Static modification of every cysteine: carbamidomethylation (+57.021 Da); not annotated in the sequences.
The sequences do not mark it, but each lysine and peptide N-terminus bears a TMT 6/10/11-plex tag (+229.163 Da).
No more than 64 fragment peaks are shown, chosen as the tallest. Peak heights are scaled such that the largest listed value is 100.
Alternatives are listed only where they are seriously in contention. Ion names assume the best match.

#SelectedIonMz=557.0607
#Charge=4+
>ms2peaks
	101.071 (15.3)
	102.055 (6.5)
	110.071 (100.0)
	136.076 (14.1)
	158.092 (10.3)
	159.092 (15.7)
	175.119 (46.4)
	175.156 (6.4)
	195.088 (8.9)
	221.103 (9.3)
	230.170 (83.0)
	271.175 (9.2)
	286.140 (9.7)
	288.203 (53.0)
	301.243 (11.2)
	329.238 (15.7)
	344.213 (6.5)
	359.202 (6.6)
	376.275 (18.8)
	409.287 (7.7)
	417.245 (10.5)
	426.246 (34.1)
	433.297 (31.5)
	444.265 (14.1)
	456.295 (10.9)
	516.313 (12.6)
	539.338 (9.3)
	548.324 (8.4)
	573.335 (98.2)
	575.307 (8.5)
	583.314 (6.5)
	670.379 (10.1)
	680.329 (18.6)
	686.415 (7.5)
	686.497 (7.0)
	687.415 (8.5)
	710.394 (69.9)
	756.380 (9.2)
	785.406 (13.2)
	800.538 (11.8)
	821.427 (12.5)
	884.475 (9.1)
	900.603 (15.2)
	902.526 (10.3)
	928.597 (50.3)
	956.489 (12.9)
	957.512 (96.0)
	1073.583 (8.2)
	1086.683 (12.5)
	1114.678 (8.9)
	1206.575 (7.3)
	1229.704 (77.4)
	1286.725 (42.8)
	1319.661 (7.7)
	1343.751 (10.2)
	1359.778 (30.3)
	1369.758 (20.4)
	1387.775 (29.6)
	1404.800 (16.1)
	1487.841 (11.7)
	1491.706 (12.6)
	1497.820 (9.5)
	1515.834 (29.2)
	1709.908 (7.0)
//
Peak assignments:
* 175.119 = y1
* 288.203 = y2
* 417.245 = y3
* 516.313 = y4
* 573.335 = y5
* 710.394 = y6
* 329.238 = b1
* 686.497 = b2
* 800.538 = b3
* 928.597 = b4
* 1114.678 = b5
* 1229.704 = b6
* 1286.725 = b7
* 1387.775 = b8
* 1515.834 = b9
* 1709.908 = b11
* 158.092 = y1-17
* 271.175 = y2-17
* 821.427 = y7-17
* 1369.758 = b8-18
* 1497.820 = b9-18
* 301.243 = a1
* 900.603 = a4
* 1086.683 = a5
* 1359.778 = a8
* 1487.841 = a9
* 195.088 = HG internal
* 286.140 = GVE internal
* 101.071 = imm Q
* 102.055 = imm E
* 110.071 = imm H
* 159.092 = imm W
* 230.170 = whole tag
First choice: VKNQWDGTQHGVELR
Estimated confidence: 99%
PTMs: only the fixed ones
Monoisotopic mass: 2224.2118 Da
Intensity explained: 68%
Protein's organism: Homo sapiens
Order taken from the database: none

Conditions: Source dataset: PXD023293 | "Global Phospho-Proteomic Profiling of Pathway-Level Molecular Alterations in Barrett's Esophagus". The sample derives from Homo sapiens. Conditions of this sample: material: esophageal biopsy; multiplexed: Barrett's esophagus, paired adjacent normal and non-Barrett's control biopsies. Proteins were cut into peptides with trypsin. Instrument of acquisition: Q Exactive HF-X. The peak lists were processed by MaxQuant, which moves fragments of known charge to their 1+ m/z.